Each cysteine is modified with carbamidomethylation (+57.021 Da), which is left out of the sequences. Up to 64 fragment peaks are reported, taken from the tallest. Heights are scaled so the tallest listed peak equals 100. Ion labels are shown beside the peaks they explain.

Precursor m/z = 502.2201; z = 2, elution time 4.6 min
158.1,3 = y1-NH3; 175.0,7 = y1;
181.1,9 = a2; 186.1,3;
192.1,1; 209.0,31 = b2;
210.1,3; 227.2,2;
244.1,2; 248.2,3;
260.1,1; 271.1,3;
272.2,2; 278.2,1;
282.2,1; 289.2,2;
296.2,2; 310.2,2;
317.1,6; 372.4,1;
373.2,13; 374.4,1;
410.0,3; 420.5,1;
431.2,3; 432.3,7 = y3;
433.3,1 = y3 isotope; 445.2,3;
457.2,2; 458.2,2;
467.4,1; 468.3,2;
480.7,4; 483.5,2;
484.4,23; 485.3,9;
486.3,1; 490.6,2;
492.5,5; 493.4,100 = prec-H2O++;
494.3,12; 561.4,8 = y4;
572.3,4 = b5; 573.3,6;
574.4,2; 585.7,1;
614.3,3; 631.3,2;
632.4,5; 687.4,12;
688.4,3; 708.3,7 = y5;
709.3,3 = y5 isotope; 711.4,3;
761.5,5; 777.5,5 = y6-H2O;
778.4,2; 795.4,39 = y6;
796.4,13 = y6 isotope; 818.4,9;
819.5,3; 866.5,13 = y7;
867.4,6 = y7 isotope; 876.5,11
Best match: HASFECPR
Probability: 0.90
Mods: only the fixed ones; Molecular formula: C42H62N14O13S; Theoretical neutral mass: 1002.4341 Da; Bonds covered: 6 of 7; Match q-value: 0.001; Protein match: Uncharacterized protein (Tb07.27E10.570, Q57ZG1); Position in protein: 1227-1234; Protein's organism: Trypanosoma brucei; Residues the ladder does not order: C6-P7

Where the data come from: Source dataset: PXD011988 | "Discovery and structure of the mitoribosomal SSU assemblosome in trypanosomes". Species of origin: Trypanosoma brucei brucei TREU927. Conditions of this sample: strain: TREU927; material: affinity-purified mitoribosomal small subunit assembly intermediate. For digestion, trypsin was used. Measured on LTQ Orbitrap Elite. Fragment m/z values are accurate only to about 0.5.